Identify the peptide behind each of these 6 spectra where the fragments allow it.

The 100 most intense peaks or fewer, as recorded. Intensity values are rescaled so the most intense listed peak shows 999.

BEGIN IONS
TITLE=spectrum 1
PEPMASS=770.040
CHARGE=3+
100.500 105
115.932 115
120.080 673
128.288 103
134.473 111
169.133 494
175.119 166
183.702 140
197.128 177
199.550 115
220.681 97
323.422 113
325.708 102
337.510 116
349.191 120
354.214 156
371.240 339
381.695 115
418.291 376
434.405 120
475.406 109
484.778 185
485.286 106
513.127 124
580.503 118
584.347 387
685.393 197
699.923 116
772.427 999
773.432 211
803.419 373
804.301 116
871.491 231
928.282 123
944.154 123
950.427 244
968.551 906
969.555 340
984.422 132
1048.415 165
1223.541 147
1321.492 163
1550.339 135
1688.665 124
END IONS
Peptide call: [iTRAQ8plex]-IGS[Phospho]DSGM[Oxidation]FGSPVSTGGVPVR with an M+1 precursor (55%); alternatively [iTRAQ8plex]-IGSDS[Phospho]GM[Oxidation]FGSPVSTGGVPVR with an M+1 precursor (35%); alternatively [iTRAQ8plex]-IGSDSGM[Oxidation]FGS[Phospho]PVSTGGVPVR with an M+1 precursor (10%)
Assignments (best match): 175.119 y1; 371.240 y3; 584.347 y6; 685.393 y7; 772.427 y8; 871.491 y9; 968.551 y10; 484.778 y10(2+); 418.291 b1; 1048.415 b7; 354.214 y3-17; 803.419 b6-98; 984.422 b7-64; 169.133 internal-PV-28; 197.128 internal-PV; 773.432 y8 13C; 969.555 y10 13C

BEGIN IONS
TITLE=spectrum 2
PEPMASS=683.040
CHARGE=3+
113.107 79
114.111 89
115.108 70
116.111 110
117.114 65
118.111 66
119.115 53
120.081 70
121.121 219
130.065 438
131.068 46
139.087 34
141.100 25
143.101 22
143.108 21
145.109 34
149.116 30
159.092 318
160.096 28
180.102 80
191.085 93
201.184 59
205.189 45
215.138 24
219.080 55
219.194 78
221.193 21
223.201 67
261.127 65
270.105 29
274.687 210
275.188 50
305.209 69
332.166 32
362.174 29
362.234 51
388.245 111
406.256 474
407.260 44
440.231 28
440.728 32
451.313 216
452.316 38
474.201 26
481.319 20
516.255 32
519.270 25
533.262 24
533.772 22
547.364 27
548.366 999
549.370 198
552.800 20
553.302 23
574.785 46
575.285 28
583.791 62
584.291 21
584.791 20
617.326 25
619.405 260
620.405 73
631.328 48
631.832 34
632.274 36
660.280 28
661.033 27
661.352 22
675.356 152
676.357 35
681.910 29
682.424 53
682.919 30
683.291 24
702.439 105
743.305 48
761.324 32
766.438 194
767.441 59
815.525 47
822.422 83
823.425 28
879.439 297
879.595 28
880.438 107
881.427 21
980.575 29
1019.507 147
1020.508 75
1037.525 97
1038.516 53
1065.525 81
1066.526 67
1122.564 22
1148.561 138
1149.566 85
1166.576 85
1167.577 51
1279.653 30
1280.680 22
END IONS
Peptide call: [iTRAQ8plex]-TPGDFGWTLM[Oxidation]APK[iTRAQ8plex] with an M+2 precursor (99%)
Assignments: 451.313 y1; 548.366 y2; 274.687 y2(2+); 619.405 y3; 766.438 y4; 980.575 y6; 406.256 b1; 675.356 b4; 822.422 b5; 879.439 b6; 1065.525 b7; 1166.576 b8; 1279.653 b9; 702.439 y4-64; 815.525 y5-64; 1148.561 b8-18; 1037.525 a7; 661.033 precursor-64(3+); 191.085 internal-M[Oxidation]A-28; 215.138 internal-TL; 219.080 internal-M[Oxidation]A; 261.127 internal-LM[Oxidation]; 270.105 internal-PGD; 362.174 internal-TLM[Oxidation]; 159.092 immonium W; 305.209 intact tag; 113.107 reporter ion; 114.111 reporter ion; 115.108 reporter ion; 116.111 reporter ion; 117.114 reporter ion; 118.111 reporter ion; 119.115 reporter ion; 121.121 reporter ion; 160.096 immonium W 13C; 275.188 y2(2+) 13C; 407.260 b1 13C; 452.316 y1 13C; 549.370 y2 13C; 620.405 y3 13C; 676.357 b4 13C; 767.441 y4 13C; 823.425 b5 13C; 880.438 b6 13C; 1066.526 b7 13C; 1149.566 b8-18 13C; 1167.577 b8 13C

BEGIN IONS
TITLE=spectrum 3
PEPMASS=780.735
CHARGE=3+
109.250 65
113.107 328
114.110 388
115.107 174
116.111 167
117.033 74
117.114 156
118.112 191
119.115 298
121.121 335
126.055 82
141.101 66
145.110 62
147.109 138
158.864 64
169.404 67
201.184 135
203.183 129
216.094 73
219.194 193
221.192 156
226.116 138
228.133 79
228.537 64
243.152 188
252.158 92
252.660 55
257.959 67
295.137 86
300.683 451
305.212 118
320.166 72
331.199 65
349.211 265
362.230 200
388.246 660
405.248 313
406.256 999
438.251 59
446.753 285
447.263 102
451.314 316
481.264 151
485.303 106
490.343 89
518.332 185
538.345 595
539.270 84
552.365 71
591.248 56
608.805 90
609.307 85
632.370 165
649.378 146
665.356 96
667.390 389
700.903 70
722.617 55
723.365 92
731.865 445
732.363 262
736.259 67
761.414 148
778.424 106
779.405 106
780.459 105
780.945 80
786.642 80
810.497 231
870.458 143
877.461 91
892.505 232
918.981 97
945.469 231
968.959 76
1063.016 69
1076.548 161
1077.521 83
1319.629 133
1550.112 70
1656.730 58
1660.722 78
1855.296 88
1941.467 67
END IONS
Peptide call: [iTRAQ8plex]-TPPPLLNEN[Deamidated]S[Phospho]PQESK[iTRAQ8plex] (85%)
Assignments: 451.314 y1; 538.345 y2; 667.390 y3; 892.505 y5; 446.753 y5(2+); 406.256 b1; 810.497 b5; 649.378 y3-18; 778.424 y4-17; 481.264 y6-98(2+); 1076.548 y7-98; 1319.629 y9-98; 870.458 y13-98(2+); 918.981 y14-98(2+); 485.303 b2-18; 405.248 internal-PPPL; 518.332 internal-PPPLL; 632.370 internal-PPPLLN; 305.212 intact tag; 113.107 reporter ion; 114.110 reporter ion; 115.107 reporter ion; 116.111 reporter ion; 117.114 reporter ion; 118.112 reporter ion; 119.115 reporter ion; 121.121 reporter ion

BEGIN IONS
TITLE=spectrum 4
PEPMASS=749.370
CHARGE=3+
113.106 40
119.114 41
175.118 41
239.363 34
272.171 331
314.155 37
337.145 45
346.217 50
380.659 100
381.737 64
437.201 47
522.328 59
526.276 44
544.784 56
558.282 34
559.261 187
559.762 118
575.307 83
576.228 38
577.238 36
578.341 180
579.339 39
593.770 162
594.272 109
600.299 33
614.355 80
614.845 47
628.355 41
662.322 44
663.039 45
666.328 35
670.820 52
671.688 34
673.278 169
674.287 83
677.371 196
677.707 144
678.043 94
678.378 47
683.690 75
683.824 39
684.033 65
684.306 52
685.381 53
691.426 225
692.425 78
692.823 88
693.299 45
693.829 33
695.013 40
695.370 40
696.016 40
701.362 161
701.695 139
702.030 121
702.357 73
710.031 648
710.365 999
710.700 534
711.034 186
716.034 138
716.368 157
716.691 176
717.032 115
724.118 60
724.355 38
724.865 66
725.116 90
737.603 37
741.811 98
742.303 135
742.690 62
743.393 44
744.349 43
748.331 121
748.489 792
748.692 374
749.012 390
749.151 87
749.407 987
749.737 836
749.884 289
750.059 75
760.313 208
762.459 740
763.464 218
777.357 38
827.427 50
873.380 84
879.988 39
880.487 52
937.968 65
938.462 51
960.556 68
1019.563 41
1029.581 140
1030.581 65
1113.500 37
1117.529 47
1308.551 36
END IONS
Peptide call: [iTRAQ8plex]-TTAIAPTS[Phospho]PFLSPHS[Phospho]PR with an M+2 precursor (98%)
Assignments: 175.118 y1; 272.171 y2; 576.228 y4; 673.278 y5; 337.145 y5(2+); 760.313 y6; 380.659 y6(2+); 437.201 y7(2+); 1117.529 y9; 559.261 y9(2+); 741.811 y12(2+); 578.341 b3; 691.426 b4; 762.459 b5; 960.556 b7; 575.307 y5-98; 742.303 y6-18; 593.770 y10-98(2+); 692.823 y12-98(2+); 1029.581 b8-98; 937.968 b15-98(2+); 716.034 precursor-98(3+); 742.690 precursor-18(3+); 748.692 precursor(3+); 113.106 reporter ion; 119.114 reporter ion; 559.762 y9(2+) 13C; 579.339 b3 13C; 594.272 y10-98(2+) 13C; 674.287 y5 13C; 692.425 b4 13C; 716.368 precursor-98(3+) 13C; 763.464 b5 13C; 938.462 b15-98(2+) 13C; 1030.581 b8-98 13C

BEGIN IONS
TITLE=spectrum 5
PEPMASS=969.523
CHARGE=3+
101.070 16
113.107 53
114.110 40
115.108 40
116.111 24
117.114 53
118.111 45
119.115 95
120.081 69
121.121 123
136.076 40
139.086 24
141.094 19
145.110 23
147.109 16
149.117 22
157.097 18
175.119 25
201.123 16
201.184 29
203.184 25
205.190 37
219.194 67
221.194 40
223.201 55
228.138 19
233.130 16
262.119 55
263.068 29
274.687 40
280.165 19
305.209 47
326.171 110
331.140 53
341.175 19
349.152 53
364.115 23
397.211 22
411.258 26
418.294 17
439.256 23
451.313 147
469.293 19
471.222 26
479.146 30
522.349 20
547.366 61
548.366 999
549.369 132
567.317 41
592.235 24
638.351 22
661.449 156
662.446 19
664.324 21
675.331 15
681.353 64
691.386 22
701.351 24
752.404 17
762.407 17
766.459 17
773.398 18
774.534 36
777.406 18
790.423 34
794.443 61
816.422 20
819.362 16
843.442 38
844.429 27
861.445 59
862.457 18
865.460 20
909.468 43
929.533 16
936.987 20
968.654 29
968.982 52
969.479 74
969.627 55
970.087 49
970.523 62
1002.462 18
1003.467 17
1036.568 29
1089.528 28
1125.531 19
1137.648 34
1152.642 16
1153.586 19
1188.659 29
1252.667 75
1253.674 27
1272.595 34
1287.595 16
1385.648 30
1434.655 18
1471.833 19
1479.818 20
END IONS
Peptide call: FNSLTGVAAPLDIQNIDTDM[Oxidation]IIPK[iTRAQ8plex] (99%)
Assignments: 451.313 y1; 548.366 y2; 274.687 y2(2+); 661.449 y3; 774.534 y4; 1137.648 y7; 1252.667 y8; 1479.818 y10; 262.119 b2; 349.152 b3; 790.423 b8; 861.445 b9; 909.468 y13-18(2+); 331.140 b3-18; 701.351 b7-18; 773.398 b8-17; 843.442 b9-18; 844.429 b9-17; 157.097 internal-GV; 201.123 internal-SL; 263.068 internal-DM[Oxidation]; 326.171 internal-PLD; 364.115 internal-TDM[Oxidation]; 439.256 internal-PLDI; 471.222 internal-DIQN; 479.146 internal-DTDM[Oxidation]; 567.317 internal-PLDIQ; 681.353 internal-PLDIQN; 101.070 immonium Q; 113.107 reporter ion; 114.110 reporter ion; 115.108 reporter ion; 116.111 reporter ion; 117.114 reporter ion; 118.111 reporter ion; 119.115 reporter ion; 121.121 reporter ion; 549.369 y2 13C; 1253.674 y8 13C

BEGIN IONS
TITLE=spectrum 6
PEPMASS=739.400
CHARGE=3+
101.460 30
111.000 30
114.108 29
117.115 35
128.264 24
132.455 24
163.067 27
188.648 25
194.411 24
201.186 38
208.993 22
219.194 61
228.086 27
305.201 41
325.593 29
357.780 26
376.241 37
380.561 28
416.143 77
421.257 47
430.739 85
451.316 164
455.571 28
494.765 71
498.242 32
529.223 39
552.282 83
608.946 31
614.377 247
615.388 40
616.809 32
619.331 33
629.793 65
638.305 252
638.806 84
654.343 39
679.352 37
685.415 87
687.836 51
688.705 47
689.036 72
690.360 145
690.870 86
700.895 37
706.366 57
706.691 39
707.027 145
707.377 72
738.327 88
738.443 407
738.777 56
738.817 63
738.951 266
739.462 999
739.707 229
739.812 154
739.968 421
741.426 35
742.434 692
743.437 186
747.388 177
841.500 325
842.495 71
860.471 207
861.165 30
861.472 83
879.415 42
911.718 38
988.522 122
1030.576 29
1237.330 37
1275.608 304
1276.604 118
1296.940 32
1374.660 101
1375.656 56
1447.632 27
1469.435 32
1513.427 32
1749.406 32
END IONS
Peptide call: [iTRAQ8plex]-ANEQLQN[Deamidated]GDVVGAYK[iTRAQ8plex] with an M+1 precursor (90%)
Assignments: 451.316 y1; 614.377 y2; 685.415 y3; 742.434 y4; 841.500 y5; 421.257 y5(2+); 376.241 b1; 619.331 b3; 747.388 b4; 860.471 b5; 988.522 b6; 1275.608 b9; 1374.660 b10; 114.108 reporter ion; 117.115 reporter ion; 743.437 y4 13C; 861.472 b5 13C; 1276.604 b9 13C; 1375.656 b10 13C

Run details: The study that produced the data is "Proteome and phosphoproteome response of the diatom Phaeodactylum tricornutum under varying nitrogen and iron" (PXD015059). This sample is of Phaeodactylum tricornutum origin. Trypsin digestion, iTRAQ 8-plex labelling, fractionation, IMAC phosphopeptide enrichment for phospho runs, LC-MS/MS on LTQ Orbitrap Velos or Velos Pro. Peptides were generated by digestion with trypsin. Acquisition was done on LTQ Orbitrap Velos.